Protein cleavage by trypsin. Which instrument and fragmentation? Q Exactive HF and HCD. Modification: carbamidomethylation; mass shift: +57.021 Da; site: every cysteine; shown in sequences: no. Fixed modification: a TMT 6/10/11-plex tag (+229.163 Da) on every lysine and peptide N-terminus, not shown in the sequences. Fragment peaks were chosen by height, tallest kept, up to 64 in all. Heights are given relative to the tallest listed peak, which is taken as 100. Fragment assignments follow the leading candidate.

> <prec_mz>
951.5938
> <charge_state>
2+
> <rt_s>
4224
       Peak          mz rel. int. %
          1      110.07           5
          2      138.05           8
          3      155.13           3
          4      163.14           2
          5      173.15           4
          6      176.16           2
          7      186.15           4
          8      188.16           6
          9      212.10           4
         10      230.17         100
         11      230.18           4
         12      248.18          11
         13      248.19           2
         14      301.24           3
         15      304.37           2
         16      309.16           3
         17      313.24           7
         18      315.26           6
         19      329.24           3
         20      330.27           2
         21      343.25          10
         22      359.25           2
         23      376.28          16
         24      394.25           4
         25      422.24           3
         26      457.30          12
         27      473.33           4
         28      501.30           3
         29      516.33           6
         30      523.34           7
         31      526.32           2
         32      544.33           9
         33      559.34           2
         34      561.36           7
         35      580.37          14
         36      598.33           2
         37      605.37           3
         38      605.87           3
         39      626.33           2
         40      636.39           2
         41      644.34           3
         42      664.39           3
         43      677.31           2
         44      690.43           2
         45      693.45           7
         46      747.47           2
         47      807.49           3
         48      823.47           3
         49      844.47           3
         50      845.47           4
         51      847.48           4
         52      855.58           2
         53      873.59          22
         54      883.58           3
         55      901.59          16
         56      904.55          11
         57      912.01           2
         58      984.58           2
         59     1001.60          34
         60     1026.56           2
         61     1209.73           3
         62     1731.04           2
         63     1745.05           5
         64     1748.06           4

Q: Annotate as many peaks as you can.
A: 230.17: tag ion, 309.16: internal PPN, 315.26: a1, 343.25: b1, 359.25: y1-NH3, 376.28: y1, 422.24: internal PPNI, 457.30: b2, 501.30: y7²⁺, 516.33: a3, 523.34: y2, 526.32: b3-H2O, 544.33: b3, 559.34: internal NSK, 580.37: y3, 605.37: b7²⁺, 605.87: b7²⁺ M+1, 626.33: internal PPNIGF, 690.43: b9²⁺, 693.45: y4, 807.49: y5, 873.59: a4, 883.58: b4-H2O, 901.59: b4, 904.55: y6, 984.58: y7-NH3, 1001.60: y7, 1209.73: b7

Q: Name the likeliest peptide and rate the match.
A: LNSKPPNIGFK - 0.99